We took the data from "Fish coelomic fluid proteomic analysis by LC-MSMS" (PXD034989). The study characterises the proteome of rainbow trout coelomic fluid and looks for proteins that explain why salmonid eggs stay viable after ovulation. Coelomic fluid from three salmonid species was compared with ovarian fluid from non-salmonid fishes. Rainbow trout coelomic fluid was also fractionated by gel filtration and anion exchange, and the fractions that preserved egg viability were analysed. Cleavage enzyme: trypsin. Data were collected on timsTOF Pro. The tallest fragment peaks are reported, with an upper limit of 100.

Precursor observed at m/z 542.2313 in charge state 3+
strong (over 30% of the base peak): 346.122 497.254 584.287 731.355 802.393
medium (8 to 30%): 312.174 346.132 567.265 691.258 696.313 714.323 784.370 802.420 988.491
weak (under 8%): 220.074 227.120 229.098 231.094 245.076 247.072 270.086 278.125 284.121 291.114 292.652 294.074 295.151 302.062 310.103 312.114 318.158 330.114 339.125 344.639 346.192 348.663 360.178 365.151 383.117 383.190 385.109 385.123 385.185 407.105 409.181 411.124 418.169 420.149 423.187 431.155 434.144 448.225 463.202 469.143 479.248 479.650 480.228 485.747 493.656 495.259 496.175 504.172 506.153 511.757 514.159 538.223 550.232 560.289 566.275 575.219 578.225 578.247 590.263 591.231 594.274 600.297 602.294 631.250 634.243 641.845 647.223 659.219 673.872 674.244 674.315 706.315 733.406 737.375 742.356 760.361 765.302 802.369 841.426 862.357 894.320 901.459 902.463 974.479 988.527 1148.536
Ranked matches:
1) TEDMC[Carbamidomethyl]SVAFSGQHR (0.99)
Matched intensity: 57%
Backbone bonds with an ion: 10 of 13
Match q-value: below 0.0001
Neutral mass: 1623.672 Da
Order taken from the database: T1-E2, G11-Q12, H13-R14
Peak annotations:
231.094 → b2
245.076 → internal ED
247.072 → internal DM
292.652 → y5(2+)
295.151 → y2-NH3
312.174 → y2
346.122 → b3
407.105 → internal DMC[Carbamidomethyl]
479.248 → y4-H2O
480.228 → y4-NH3
485.747 → y9-H2O(2+)
497.254 → y4
566.275 → y5-H2O
567.265 → y5-NH3
584.287 → y5
714.323 → y6-NH3
731.355 → y6
784.370 → y7-H2O
802.393 → y7
894.320 → b8
901.459 → y8
902.463 → y8+i
988.491 → y9
1148.536 → y10